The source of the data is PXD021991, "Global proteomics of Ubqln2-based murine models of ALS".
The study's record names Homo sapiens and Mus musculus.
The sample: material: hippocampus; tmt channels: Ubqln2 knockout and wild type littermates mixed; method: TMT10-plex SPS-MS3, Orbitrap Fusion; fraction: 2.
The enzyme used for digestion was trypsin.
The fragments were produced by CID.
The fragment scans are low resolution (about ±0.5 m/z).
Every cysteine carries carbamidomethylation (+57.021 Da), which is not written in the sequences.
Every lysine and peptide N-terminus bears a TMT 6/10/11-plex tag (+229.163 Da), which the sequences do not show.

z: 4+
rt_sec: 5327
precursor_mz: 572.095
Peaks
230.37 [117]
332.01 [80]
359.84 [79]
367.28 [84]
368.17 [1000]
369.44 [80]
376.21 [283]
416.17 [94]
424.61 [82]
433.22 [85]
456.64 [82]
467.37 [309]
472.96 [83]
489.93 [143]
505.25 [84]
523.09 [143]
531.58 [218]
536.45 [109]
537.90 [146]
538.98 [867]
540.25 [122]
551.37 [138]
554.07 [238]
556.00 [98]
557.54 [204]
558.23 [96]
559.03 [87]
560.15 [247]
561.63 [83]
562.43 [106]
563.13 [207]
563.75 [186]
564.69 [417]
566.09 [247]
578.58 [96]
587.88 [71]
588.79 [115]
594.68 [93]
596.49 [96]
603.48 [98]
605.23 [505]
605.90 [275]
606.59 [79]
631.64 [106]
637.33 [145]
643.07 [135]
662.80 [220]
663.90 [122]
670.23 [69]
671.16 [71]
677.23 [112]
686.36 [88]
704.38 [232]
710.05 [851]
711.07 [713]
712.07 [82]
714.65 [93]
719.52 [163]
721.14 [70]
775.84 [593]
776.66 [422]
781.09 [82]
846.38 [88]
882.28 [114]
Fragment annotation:
  367.28 b1
  368.17 b4++
  376.21 y1
  467.37 y4++
  505.25 b2-H2O
  538.98 b7++
  605.23 y6++
  662.80 y7++
  719.52 y8++
  775.84 y9++
  882.28 y11++
Peptide candidates:
1. HRPDLLDFESLKK - firm, 99%
Mods: only the fixed ones | Chemical formula: C96[13C]12H176N23[15N]3O27 | Calculated monoisotopic mass: 2284.3512 Da | Matched intensity: 33% | Bond coverage: 8 of 12 | Precursor neutral mass: 2284.351 Da | Stretches of unproven order: P3-D4, F8-E9, S10-K12